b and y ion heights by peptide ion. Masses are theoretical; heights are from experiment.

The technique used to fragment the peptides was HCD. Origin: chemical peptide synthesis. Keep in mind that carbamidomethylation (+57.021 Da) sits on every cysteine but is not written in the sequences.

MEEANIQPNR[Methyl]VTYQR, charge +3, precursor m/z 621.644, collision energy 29
175.119 <3> = y1
261.090 <27> = b2
390.133 <9> = b3
461.170 <2> = b4
524.288 <30> = y8++
588.318 <31> = y9++
644.860 <18> = y10++
701.881 <28> = y11++
737.400 <51> = y12++
801.921 <100> = y13++
866.442 <42> = y14++

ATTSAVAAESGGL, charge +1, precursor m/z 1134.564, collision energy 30
333.177 <53> = y4
361.172 <23> = b4
432.209 <95> = b5
462.219 <28> = y5
531.277 <100> = b6
533.257 <33> = y6
602.314 <88> = b7
604.294 <52> = y7
673.352 <36> = b8
703.362 <20> = y8
802.394 <35> = b9

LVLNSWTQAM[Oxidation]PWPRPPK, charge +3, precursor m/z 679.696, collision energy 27
147.113 <3> = y1
171.113 <1> = y3++
213.160 <71> = b2
244.166 <3> = y2
249.163 <3> = y4++
326.244 <7> = b3
341.218 <12> = y3
439.256 <7> = y7++
440.287 <3> = b4
497.319 <3> = y4
512.773 <3> = y8++
527.319 <3> = b5
548.292 <3> = y9++
594.372 <32> = y5
612.321 <4> = y10++
662.845 <18> = y11++
755.885 <18> = y12++
780.452 <3> = y6
799.401 <29> = y13++
848.935 <3> = b14++
856.422 <49> = y14++
877.504 <46> = y7
912.964 <100> = y15++
962.499 <10> = y16++
1013.541 <1> = b9
1024.540 <7> = y8
1095.577 <7> = y9
1223.635 <3> = y10
1324.683 <4> = y11

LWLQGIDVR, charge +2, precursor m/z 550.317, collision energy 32
175.119 <5> = y1
274.187 <51> = y2
300.171 <66> = b2
389.214 <5> = y3
400.735 <1> = y7++
413.255 <5> = b3
493.775 <2> = y8++
502.298 <2> = y4
541.313 <1> = b4
559.320 <36> = y5
687.378 <43> = y6
800.462 <100> = y7
986.542 <6> = y8